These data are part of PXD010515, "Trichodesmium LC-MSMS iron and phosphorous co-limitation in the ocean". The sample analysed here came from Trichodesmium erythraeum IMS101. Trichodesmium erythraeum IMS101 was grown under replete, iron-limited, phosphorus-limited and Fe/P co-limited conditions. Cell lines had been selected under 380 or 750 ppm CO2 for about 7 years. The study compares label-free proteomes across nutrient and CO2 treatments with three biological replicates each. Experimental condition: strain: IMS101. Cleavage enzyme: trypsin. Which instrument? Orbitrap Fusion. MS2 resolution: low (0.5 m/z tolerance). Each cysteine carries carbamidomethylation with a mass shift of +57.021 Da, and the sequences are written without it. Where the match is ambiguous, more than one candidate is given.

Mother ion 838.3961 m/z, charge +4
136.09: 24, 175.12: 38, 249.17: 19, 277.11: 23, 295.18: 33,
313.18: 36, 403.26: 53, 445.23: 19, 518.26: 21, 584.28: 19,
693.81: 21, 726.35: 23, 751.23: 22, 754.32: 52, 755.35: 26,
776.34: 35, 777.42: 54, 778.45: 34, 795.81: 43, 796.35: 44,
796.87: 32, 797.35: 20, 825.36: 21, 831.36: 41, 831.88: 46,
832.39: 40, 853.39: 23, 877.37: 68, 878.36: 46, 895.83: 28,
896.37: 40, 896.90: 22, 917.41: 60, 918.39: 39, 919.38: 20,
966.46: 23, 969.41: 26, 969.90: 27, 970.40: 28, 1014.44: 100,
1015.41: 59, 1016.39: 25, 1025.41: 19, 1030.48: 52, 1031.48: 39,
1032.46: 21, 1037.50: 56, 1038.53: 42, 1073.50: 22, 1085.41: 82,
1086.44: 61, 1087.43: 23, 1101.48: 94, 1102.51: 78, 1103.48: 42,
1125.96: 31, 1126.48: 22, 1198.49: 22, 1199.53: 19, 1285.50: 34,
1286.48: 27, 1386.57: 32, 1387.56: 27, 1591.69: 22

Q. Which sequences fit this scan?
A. {"GM(ox)LEHGIYLAPSQFEAGFTSLAHTEEDIDR": 0.99}

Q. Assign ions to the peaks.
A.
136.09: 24 imm. Y, 175.12: 38 y1, 249.17: 19 unassigned, 277.11: 23 unassigned, 295.18: 33 unassigned,
313.18: 36 unassigned, 403.26: 53 y3, 445.23: 19 unassigned, 518.26: 21 y4, 584.28: 19 b5,
693.81: 21 y12++, 726.35: 23 a7, 751.23: 22 unassigned, 754.32: 52 b7, 755.35: 26 b7 isotope,
776.34: 35 y6, 777.42: 54 unassigned, 778.45: 34 unassigned, 795.81: 43 y14++, 796.35: 44 unassigned,
796.87: 32 unassigned, 797.35: 20 unassigned, 825.36: 21 b23+++, 831.36: 41 unassigned, 831.88: 46 y15++,
832.39: 40 unassigned, 853.39: 23 unassigned, 877.37: 68 y7, 878.36: 46 y7 isotope, 895.83: 28 unassigned,
896.37: 40 y16++, 896.90: 22 unassigned, 917.41: 60 b8, 918.39: 39 b8 isotope, 919.38: 20 unassigned,
966.46: 23 unassigned, 969.41: 26 unassigned, 969.90: 27 y17++, 970.40: 28 unassigned, 1014.44: 100 y8,
1015.41: 59 y8 isotope, 1016.39: 25 unassigned, 1025.41: 19 unassigned, 1030.48: 52 b9, 1031.48: 39 b9 isotope,
1032.46: 21 unassigned, 1037.50: 56 unassigned, 1038.53: 42 unassigned, 1073.50: 22 a10, 1085.41: 82 y9,
1086.44: 61 y9 isotope, 1087.43: 23 unassigned, 1101.48: 94 b10, 1102.51: 78 b10 isotope, 1103.48: 42 unassigned,
1125.96: 31 y20++, 1126.48: 22 unassigned, 1198.49: 22 y10 or b11, 1199.53: 19 unassigned, 1285.50: 34 y11,
1286.48: 27 y11 isotope, 1386.57: 32 y12, 1387.56: 27 y12 isotope, 1591.69: 22 unassigned